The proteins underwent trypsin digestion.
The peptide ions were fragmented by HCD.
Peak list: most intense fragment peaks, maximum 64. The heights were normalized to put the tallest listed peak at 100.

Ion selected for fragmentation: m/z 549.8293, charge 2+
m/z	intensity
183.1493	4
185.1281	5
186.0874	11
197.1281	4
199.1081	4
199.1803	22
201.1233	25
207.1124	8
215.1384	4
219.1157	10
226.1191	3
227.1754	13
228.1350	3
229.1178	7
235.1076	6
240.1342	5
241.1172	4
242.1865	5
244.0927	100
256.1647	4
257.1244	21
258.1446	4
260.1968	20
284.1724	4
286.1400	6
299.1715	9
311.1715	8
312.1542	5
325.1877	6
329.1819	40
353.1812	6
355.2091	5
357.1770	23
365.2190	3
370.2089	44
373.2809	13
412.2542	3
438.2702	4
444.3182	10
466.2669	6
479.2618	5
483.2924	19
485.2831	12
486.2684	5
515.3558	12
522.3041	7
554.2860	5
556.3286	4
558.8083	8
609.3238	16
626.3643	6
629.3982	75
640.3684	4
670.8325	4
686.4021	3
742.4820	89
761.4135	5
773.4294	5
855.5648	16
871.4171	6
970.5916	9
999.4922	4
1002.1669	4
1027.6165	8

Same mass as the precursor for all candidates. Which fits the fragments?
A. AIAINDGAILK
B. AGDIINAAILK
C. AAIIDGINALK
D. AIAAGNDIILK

B, sequence AGDIINAAILK. b and y ions with a match: 7 for A, 11 for B, 3 for C and 5 for D.

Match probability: 0.99
Annotated peaks: y2 at 260.1968, y3 at 373.2809, y4 at 444.3182, y5 at 515.3558, y6 at 629.3982, y7 at 742.4820, y8 at 855.5648, y9 at 970.5916, y10 at 1027.6165, b3 at 244.0927, b4 at 357.1770, y2-H2O at 242.1865, a4 at 329.1819, int AI at 185.1281, int NA at 186.0874, int II-CO at 199.1803, int DI-CO at 201.1233, int II at 227.1754, int IN at 228.1350, int DI at 229.1178, int AAI at 256.1647, int NAA at 257.1244, int GDI at 286.1400, int INA at 299.1715, int INAA at 370.2089, int IINA at 412.2542